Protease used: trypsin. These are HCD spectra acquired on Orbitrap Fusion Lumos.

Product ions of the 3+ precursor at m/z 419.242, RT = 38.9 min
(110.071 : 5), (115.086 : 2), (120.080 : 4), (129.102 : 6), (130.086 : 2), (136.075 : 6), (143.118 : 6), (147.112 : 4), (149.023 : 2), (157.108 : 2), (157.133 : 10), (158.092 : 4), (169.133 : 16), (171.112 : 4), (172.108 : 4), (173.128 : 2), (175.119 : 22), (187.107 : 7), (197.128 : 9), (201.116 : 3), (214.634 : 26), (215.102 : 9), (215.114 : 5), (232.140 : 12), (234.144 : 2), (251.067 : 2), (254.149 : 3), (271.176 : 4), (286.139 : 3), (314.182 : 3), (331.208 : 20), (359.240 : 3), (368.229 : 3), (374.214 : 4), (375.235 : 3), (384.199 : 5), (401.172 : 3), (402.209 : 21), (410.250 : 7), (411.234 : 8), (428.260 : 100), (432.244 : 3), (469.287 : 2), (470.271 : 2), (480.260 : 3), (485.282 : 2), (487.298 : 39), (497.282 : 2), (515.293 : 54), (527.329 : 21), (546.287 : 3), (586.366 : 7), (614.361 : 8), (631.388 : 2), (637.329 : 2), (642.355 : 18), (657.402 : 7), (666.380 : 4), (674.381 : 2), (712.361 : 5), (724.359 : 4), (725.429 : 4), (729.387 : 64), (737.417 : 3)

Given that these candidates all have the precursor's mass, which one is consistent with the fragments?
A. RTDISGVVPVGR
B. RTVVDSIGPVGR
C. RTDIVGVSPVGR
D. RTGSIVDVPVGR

D fits best. How many b and y ions match? 7 for A, 6 for B, 8 for C and 12 for D.

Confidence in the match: very high
Annotated peaks:
y1-H2O	157.11
b3 2+	158.09
VP-CO internal	169.13
y1	175.12
VD-CO internal	187.11
VP internal	197.13
y4 2+	214.63
VD internal	215.10
y2-NH3	215.11
y2	232.14
PVG internal	254.15
y3-NH3	314.18
y3	331.21
a4	374.21
b4-H2O	384.20
b4	402.21
y4-H2O	410.25
y4-NH3	411.23
y4	428.26
a5	487.30
b5-H2O	497.28
b5	515.29
y5	527.33
a6	586.37
b6	614.36
y6	642.36
b7-NH3	712.36
b7	729.39